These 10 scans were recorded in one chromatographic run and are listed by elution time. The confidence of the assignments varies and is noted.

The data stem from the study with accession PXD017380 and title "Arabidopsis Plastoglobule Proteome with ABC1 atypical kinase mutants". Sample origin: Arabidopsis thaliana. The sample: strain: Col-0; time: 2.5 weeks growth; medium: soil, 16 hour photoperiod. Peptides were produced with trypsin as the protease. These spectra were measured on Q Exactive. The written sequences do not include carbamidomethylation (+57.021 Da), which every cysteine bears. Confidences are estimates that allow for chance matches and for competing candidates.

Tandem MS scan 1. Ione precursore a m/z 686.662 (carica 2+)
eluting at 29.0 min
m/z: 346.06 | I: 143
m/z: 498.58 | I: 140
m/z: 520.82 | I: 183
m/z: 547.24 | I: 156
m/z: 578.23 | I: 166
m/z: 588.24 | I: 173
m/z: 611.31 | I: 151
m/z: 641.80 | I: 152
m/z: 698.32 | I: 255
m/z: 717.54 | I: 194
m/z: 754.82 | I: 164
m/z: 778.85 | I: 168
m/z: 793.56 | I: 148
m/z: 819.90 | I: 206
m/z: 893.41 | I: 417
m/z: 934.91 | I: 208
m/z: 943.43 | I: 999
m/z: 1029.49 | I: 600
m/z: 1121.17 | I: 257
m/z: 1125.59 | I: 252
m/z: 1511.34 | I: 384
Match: not identified

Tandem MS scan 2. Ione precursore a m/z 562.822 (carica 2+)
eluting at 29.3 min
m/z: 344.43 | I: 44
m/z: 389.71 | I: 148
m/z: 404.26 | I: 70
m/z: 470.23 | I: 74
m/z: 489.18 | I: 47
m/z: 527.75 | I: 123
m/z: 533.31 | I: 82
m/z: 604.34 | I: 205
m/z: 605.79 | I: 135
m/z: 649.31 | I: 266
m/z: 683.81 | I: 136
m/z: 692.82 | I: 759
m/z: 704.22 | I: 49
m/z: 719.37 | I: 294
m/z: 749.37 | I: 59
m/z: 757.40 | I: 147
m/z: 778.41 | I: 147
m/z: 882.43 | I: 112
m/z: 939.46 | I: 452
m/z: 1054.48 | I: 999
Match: GIRHGAERTK
Probability: 75%
Not ruled out: nothing close
Fragment ions: {"y3": 404.26, "y4": 533.31, "y5": 604.34}

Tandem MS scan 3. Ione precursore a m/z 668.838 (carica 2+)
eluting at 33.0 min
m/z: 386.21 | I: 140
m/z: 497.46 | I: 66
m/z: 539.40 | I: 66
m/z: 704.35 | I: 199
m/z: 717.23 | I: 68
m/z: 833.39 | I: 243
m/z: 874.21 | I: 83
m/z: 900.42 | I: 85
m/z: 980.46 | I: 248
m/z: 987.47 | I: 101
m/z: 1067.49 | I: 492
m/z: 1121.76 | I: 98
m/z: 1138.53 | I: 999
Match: VVASFEGNFPNR
Probability: 90%
Not ruled out: nothing close
Modifications: none | Chemical formula: C60H89N17O18
Fragment ions: {"y6": 704.35, "y7": 833.39, "y8": 980.46, "y9": 1067.49, "y10": 1138.53}

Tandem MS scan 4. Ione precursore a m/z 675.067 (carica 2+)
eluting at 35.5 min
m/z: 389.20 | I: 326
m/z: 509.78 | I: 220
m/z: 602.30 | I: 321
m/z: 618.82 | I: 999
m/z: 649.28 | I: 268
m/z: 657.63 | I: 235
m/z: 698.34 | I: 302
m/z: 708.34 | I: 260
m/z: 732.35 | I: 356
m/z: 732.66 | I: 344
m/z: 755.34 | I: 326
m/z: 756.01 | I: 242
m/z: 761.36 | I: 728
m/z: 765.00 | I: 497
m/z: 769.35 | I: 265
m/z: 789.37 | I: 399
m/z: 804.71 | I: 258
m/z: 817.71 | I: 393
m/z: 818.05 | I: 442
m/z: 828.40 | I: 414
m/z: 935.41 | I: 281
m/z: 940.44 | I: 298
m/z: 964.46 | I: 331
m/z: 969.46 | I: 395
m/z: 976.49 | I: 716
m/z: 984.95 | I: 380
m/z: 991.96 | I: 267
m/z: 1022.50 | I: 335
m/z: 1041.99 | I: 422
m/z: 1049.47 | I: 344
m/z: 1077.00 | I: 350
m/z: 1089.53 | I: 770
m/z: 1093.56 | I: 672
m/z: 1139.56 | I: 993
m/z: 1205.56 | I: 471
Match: not identified

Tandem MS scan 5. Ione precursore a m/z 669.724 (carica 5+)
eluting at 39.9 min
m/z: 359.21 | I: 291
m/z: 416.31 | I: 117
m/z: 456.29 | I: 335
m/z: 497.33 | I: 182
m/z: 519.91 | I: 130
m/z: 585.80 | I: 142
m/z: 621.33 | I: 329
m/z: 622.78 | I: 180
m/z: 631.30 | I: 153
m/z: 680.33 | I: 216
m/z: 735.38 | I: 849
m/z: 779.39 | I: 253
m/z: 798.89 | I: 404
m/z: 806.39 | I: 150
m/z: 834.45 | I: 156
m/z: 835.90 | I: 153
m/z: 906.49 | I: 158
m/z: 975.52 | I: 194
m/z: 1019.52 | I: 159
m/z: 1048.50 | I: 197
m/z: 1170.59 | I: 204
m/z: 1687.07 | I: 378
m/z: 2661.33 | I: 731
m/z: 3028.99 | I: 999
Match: no reliable match

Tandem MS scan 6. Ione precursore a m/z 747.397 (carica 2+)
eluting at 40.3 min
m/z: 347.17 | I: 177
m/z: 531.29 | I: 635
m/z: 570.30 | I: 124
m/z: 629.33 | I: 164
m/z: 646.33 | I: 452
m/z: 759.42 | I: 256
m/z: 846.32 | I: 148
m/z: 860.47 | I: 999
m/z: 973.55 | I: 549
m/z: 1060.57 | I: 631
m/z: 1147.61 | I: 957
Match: unassigned

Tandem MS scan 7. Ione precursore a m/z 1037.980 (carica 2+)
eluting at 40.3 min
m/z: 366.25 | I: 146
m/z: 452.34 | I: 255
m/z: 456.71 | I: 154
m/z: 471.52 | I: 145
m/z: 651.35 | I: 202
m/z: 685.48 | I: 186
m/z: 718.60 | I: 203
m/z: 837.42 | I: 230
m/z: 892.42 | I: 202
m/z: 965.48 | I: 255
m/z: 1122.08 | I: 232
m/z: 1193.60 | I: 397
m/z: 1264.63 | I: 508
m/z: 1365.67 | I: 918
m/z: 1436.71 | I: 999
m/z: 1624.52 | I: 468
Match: AM[+15.9949]ASDFATAEVQGEFSELR
Probability: 90%
Not ruled out: nothing close
Modifications: oxidation on M2 | Chemical formula: C88H135N23O33S
Fragment ions: {"y5": 651.35, "y7": 837.42, "y8": 965.48, "y10": 1193.60, "y11": 1264.63, "y12": 1365.67, "y13": 1436.71}

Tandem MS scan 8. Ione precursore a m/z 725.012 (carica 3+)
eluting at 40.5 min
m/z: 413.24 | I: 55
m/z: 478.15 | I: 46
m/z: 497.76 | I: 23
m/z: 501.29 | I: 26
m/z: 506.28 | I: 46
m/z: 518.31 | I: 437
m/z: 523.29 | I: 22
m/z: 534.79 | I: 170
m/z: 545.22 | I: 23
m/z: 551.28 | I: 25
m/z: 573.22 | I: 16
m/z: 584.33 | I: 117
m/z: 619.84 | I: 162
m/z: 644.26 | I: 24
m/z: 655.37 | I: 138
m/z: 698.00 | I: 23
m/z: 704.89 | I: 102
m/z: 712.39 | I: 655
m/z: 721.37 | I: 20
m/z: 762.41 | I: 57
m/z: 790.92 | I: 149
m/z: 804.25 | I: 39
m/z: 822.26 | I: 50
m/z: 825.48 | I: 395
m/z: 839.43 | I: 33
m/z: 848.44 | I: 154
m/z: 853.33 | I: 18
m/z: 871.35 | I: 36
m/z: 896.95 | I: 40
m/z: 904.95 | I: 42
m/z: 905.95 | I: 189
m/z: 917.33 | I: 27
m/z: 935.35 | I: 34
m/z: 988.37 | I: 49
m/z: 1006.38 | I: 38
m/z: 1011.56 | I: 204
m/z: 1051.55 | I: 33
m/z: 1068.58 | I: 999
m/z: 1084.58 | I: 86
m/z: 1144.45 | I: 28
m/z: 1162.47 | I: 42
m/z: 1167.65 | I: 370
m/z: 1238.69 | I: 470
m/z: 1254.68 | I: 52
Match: not identified
Several fragments fit a peptide of similar m/z: AGSM[+15.9949]DNGDGIAVGWLGHPVFR [z=3] - y4 518.31, y6 712.39, y7 825.48, y8 1011.56, y9 1068.58, y10 1167.65, y11 1238.69

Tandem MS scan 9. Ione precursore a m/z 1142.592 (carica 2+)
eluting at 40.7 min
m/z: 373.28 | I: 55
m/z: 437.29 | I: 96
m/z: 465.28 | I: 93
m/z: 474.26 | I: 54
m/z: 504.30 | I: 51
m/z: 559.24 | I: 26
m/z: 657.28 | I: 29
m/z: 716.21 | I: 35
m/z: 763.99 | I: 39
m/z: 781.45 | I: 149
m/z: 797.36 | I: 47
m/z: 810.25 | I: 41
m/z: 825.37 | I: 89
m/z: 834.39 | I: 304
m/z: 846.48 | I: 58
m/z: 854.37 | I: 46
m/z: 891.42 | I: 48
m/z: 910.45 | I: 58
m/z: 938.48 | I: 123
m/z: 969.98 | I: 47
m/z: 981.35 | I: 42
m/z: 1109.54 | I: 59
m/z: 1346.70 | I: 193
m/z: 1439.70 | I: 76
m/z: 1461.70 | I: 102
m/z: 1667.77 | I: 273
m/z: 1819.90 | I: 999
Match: unknown

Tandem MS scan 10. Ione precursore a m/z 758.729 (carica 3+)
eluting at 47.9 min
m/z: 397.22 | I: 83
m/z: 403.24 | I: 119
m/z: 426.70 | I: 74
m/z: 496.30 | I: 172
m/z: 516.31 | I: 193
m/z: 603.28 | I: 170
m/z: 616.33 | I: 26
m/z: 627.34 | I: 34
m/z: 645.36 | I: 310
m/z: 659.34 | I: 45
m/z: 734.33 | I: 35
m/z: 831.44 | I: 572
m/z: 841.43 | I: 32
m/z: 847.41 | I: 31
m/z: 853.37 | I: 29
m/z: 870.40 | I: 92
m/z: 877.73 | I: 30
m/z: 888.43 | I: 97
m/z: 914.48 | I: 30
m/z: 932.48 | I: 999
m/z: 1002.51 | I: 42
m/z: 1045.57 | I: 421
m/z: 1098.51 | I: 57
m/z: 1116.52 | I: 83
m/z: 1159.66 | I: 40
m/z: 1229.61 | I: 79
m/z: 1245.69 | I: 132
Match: LDPAVYGDPTSLITWEIVER
Probability: 90%
Not ruled out: nothing close
Modifications: none | Chemical formula: C104H160N24O33
Fragment ions: {"y3": 403.24, "y4": 516.31, "int(PAVYGD)": 603.28, "y5-H2O": 627.34, "y5": 645.36, "b6": 659.34, "y6": 831.44, "y7-H2O": 914.48, "y7": 932.48, "y8": 1045.57, "b11-H2O": 1098.51, "b11": 1116.52, "b12": 1229.61, "y10": 1245.69}